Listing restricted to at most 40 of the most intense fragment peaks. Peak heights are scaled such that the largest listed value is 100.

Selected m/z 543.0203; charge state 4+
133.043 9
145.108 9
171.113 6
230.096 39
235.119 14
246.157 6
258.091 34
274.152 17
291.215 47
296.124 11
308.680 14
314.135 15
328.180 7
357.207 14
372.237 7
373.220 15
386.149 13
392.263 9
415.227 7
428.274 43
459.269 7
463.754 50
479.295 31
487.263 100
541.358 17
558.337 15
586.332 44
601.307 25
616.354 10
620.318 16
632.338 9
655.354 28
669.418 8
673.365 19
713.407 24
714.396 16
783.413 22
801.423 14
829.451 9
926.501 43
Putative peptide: [+144.1021]-EVNVSPC[+57.0215]PTDPC[+57.0215]QLHK[+144.1021] (0.99)
PTMs: an iTRAQ 4-plex tag on the N-terminus, carbamidomethylation on C7, carbamidomethylation on C12 and an iTRAQ 4-plex tag on K16
Calculated mass: 2168.0598 Da
Precursor mass error: -3.5 ppm
Matched intensity: 73%
Protein match: NPC intracellular cholesterol transporter 2 (Npc2, Q9Z0J0)
Residues: 36-51
Taxon: Mus musculus
Order not shown by the fragments: P6-C7, P8-D10
Fragment ions: 487.26 b3+, 463.75 y6++, 291.22 y1+, 586.33 b4+, 926.50 y6+, 428.27 y2+, 230.10 internal PC[+57.0215]-CO, 258.09 internal PC[+57.0215], 655.35 b5-H2O+, 673.37 b5+, 274.15 b1+, 541.36 y3+, 620.32 y9++, 314.14 internal PTD, 558.34 a4+, 373.22 b2+, 386.15 internal PC[+57.0215]Q, 296.12 internal PTD-H2O, 133.04 immonium C(cam), 145.11 intact tag, 829.45 y5+, 669.42 y4+, 459.27 a3+, 415.23 y5++, 246.16 a1+

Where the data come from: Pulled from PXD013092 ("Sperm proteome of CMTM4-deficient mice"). Species: Mus musculus. Conditions of this sample: material: sperm; itraq mix: Cmtm4 knockout and wild type. Digest: trypsin. Mass spectrometer: Q Exactive.